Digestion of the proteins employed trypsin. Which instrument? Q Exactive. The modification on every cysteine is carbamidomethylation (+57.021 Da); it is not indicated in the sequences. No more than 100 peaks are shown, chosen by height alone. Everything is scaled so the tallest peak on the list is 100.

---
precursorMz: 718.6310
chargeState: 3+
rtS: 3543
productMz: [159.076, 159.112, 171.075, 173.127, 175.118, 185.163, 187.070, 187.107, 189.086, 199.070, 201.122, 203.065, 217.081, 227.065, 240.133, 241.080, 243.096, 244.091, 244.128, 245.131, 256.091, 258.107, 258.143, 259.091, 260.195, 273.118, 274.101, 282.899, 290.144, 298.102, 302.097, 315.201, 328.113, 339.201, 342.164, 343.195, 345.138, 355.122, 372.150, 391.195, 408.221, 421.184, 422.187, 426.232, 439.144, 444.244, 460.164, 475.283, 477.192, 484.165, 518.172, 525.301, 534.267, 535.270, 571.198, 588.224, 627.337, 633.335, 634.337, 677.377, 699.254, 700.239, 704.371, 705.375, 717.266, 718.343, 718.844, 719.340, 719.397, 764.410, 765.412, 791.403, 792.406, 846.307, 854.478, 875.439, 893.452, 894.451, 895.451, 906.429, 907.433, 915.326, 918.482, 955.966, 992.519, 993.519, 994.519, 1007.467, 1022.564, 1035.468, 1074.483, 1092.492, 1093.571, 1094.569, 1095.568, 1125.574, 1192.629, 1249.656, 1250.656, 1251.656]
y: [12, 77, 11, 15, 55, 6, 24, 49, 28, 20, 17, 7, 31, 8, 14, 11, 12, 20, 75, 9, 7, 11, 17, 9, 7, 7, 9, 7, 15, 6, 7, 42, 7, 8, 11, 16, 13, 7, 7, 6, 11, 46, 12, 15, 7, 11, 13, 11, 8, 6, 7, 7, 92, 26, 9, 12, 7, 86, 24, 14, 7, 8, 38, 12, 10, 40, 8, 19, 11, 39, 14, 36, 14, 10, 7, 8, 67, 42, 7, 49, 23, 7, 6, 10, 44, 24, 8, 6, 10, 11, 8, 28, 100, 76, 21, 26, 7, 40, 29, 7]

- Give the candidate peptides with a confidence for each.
  SEQDQEESEGEDSAVIMDR
Probability correct: 99%
Close rivals: n/a

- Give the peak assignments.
  175.118 = y1, 290.144 = y2, 421.184 = y3, 534.267 = y4, 633.335 = y5, 704.371 = y6, 791.403 = y7, 906.429 = y8, 1035.468 = y9, 1092.492 = y10, 217.081 = b2, 345.138 = b3, 460.164 = b4, 588.224 = b5, 846.307 = b7, 273.118 = y2-NH3, 1074.483 = y10-H2O, 199.070 = b2-H2O, 328.113 = b3-NH3, 571.198 = b5-NH3, 699.254 = b6-H2O, 700.239 = b6-NH3, 915.326 = b8-H2O, 189.086 = a2, 240.133 = int. SAV-H2O, 256.091 = int. SEG-H2O, 258.143 = int. SAV, 274.101 = int. SEG, 302.097 = int. GED, 372.150 = int. QDQ, 422.187 = y3 13C, 535.270 = y4 13C, 634.337 = y5 13C, 705.375 = y6 13C, 792.406 = y7 13C, 907.433 = y8 13C